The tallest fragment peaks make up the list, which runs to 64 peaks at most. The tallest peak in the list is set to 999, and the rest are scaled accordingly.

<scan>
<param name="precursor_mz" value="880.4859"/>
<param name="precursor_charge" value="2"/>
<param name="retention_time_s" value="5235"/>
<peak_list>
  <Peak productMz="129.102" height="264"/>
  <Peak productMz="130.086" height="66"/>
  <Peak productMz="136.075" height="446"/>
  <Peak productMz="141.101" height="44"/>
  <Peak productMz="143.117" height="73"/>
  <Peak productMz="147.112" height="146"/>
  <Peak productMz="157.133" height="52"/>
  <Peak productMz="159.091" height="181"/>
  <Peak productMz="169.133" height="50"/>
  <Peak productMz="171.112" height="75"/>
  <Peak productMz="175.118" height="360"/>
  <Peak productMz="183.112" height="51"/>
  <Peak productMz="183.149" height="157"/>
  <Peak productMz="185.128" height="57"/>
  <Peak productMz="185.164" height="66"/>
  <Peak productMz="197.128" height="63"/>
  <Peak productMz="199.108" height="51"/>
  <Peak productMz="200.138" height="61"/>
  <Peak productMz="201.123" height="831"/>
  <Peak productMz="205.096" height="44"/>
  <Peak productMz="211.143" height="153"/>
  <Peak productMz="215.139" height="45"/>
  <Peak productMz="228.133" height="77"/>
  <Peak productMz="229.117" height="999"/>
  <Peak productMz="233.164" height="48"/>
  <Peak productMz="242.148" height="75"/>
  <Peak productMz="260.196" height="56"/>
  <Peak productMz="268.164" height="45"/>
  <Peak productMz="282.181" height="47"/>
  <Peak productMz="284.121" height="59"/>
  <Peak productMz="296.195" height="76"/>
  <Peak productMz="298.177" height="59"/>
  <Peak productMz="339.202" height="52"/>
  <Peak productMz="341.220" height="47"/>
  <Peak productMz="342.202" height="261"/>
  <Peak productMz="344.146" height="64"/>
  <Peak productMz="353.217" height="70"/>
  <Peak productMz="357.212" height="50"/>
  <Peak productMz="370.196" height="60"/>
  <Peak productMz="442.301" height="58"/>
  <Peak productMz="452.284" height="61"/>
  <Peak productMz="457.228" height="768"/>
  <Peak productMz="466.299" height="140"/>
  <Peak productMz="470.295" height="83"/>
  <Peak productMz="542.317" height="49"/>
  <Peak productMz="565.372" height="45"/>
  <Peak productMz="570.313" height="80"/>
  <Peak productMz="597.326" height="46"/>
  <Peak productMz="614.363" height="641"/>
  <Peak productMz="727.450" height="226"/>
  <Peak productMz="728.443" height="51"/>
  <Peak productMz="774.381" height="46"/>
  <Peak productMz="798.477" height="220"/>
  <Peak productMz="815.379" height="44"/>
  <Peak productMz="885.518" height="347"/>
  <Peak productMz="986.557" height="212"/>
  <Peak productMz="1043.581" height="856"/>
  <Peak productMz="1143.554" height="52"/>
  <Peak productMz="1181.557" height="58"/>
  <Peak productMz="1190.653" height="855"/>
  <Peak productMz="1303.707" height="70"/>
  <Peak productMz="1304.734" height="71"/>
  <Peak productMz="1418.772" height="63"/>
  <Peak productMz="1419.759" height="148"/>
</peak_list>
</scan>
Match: DILDIFGTSALPSAALR, 0.99
Modified residues: none | Formula: C79H130N20O25 | Monoisotopic mass: 1758.9516 Da | Precursor mass error: +3.2 ppm | Explained intensity: 69% | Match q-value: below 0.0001 | Protein match: RAD50-interacting protein 1 (PHATRDRAFT_43056, B7FQH1) | Position in protein: 616-632 | Taxon: Phaeodactylum tricornutum | Stretches of unproven order: D1-I2, P12-L16
Explained peaks:
| m/z | ion |
|---|---|
| 175.118 | y1 |
| 614.363 | y6 |
| 727.450 | y7 |
| 798.477 | y8 |
| 885.518 | y9 |
| 986.557 | y10 |
| 1043.581 | y11 |
| 1190.653 | y12 |
| 1418.772 | y14 |
| 229.117 | b2 |
| 342.202 | b3 |
| 457.228 | b4 |
| 570.313 | b5 |
| 597.326 | y6-NH3 |
| 201.123 | a2 |
| 542.317 | a5 |
| 157.133 | internal AL-CO |
| 183.149 | internal LP-CO |
| 185.128 | internal AL |
| 205.096 | internal FG |
| 211.143 | internal LP |
| 282.181 | internal ALP |
| 298.177 | internal LPS |

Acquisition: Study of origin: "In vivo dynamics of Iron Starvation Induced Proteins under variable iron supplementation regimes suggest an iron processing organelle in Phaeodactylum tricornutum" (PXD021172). This sample is of Phaeodactylum tricornutum origin. Conditions of this sample: material: cells. Digestion enzyme: trypsin. The mass spectrometer used for acquisition was Q Exactive Plus.